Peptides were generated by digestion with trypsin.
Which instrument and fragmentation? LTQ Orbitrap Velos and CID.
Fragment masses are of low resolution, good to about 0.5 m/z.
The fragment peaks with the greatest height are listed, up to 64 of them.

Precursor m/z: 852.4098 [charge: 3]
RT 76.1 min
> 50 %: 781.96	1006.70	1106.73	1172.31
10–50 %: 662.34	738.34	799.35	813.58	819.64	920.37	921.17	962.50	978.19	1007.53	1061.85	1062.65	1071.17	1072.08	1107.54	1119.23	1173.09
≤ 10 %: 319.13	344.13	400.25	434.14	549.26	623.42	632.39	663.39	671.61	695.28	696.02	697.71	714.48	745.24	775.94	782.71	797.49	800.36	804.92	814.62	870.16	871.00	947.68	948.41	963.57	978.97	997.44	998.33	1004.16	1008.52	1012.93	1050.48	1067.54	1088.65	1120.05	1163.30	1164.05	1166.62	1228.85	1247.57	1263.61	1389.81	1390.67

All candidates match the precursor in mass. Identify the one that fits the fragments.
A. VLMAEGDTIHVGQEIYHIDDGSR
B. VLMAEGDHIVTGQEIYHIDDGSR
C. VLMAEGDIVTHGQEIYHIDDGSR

A (VLMAEGDTIHVGQEIYHIDDGSR). Match counts for b and y ions: 27 for A, 23 for B and 24 for C.

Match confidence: confident, 99%
Fragment ions: [(781.96, "y21+++"), (1172.31, "y21++"), (1006.70, "y18++"), (1106.73, "y20++"), (1071.17, "y19++"), (813.58, "y14++"), (819.64, "y22+++"), (738.34, "y20+++"), (1061.85, "b19++"), (799.35, "y7+"), (920.37, "y16++"), (978.19, "y17++"), (962.50, "y8+"), (1119.23, "b20++"), (662.34, "y6+"), (319.13, "y3+"), (947.68, "b17++"), (549.26, "y5+"), (434.14, "y4+"), (963.57, "y8+ isotope"), (695.28, "y12++"), (800.36, "y7+ isotope"), (1228.85, "y22++"), (1166.62, "b11+"), (1389.81, "y12+"), (1004.16, "b18++"), (1390.67, "y12+ isotope"), (797.49, "b15++"), (344.13, "b3+"), (663.39, "y6+ isotope"), (1067.54, "b10+")]